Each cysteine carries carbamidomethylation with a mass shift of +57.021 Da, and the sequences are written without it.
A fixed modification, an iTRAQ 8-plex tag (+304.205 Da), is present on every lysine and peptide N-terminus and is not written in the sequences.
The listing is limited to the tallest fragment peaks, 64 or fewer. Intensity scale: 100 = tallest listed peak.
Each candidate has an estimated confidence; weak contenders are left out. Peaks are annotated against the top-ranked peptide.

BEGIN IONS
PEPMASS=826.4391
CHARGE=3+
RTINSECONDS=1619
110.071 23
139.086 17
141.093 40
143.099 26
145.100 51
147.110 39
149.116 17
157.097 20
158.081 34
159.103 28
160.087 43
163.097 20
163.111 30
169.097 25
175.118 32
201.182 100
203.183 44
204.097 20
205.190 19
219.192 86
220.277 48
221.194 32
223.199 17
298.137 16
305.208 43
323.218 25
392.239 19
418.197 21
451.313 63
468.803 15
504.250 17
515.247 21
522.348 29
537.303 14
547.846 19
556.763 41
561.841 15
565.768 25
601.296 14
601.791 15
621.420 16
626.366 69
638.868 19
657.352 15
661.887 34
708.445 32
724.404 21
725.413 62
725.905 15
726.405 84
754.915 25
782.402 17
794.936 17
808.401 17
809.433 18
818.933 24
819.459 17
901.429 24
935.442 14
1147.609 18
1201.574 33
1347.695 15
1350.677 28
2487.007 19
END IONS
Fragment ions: y(1) +K (451.313) | y(2) +A (522.348) | y(3) +V (621.420) | y(4) +S (708.445) | y(10)++ (638.868) | b(1) +S (392.239) | b(3) +HQ (657.352) | b(5) +ED (901.429) | b(6)++ +Q (515.247) | b(7)++ +T (565.768) | b(8) +A (1201.574) | b(8)++ (601.296) | b(7)-H2O++ (556.763) | imm H (110.071) | cleaved tag (305.208)
Match: SHQEDQTAPAEGTLSVAK - 99%
Modified residues: only the fixed ones | Molecular formula: C91[13C]14H173N29[15N]2O37 | Precursor error: -2.6 ppm | Intensity explained: 22% | Cleavages seen: 10 of 17 | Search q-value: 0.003 | Protein: Fibronectin type-III domain-containing protein (C7M84_009145, A0A3R7PHX2) | Neutral mass: 2476.295 Da | Specificity: one end was not made by the enzyme | Stretches of unproven order: H2-Q3, E4-D5, P9-L14

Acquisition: The material is from Penaeus vannamei. Experimental condition: material: hepatopancreas; treatment: white spot syndrome virus infection; time: 12 h post infection. Proteolytic enzyme: trypsin. Spectra were acquired on Q Exactive HF.